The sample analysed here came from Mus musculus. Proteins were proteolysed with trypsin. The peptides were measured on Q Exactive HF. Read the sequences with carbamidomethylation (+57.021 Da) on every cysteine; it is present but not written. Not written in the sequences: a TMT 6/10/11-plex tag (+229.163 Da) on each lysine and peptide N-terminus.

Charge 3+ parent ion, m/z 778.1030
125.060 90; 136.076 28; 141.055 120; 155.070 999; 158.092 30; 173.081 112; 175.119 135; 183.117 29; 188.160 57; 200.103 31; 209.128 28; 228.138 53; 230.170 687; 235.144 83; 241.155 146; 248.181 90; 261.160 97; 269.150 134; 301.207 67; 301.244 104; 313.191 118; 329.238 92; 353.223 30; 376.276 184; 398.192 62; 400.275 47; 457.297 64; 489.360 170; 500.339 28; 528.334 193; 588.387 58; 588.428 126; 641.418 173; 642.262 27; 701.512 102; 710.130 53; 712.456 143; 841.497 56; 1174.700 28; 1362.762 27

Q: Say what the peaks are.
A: y1-NH3 = 158.092, y1 = 175.119, int. AGA = 200.103, whole tag = 230.170, a1 = 301.244, b1 = 329.238, b2 = 400.275, b3 = 457.297, a4 = 500.339, b4 = 528.334, b5 = 641.418, b6 = 712.456, b7 = 841.497, y8 = 1174.700, y10 = 1362.762

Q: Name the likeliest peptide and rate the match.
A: VAGALAEEGMGLEEITKR, high

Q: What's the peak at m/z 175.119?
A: m/z 175.119 is identified as y1, representing the last residue (R), charge 1+.

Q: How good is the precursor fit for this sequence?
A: We calculate m/z 778.1031, so the error is -0.1 ppm.

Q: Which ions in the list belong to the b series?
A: b1, b2, b3, b4, b5, b6 and b7.